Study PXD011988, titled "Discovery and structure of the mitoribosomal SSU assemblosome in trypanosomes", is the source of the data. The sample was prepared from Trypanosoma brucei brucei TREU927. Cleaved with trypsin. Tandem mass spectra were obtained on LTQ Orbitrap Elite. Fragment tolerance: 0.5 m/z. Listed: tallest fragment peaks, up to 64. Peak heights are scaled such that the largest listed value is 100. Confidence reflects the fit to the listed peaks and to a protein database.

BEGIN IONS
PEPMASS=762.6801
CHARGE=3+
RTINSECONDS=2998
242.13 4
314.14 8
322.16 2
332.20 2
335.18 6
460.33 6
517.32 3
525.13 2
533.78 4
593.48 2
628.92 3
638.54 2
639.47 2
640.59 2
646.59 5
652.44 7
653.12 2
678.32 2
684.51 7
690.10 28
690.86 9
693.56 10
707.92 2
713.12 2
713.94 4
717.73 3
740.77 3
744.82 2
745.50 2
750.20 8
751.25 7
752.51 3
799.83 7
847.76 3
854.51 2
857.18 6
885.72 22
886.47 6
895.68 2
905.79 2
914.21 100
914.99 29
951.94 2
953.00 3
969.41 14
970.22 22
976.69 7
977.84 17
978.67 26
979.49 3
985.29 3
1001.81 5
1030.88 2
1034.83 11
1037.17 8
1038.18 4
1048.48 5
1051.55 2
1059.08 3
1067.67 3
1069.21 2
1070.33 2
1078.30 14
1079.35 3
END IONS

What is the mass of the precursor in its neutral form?
2285.018 Da, i.e. (m/z − 1.00728) × 3.

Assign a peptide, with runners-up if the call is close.
  MSLQGGDVLEAHPWLSDDC(cam)R	0.99

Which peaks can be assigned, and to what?
335.18 y2 | 1048.48 y8 | 628.92 y10++ | 693.56 y11++ | 750.20 y12++ | 857.18 y14++ | 885.72 y15++ | 914.21 y16++ | 977.84 y17++ | 1034.83 y18++ | 690.10 y18+++ | 1078.30 y19++ | 332.20 b3 | 460.33 b4 | 517.32 b5 | 976.69 b18++ | 969.41 y17-H2O++ or y17-NH3++

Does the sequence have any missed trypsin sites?
None.

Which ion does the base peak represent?
The peak at m/z 914.21 belongs to y16++, i.e. the last 16 residues (GGDVLEAHPWLSDDCR), charge 2+.

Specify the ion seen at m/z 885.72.
The ion y15++ gives the peak at m/z 885.72; it corresponds to the last 15 residues (GDVLEAHPWLSDDCR), charge 2+.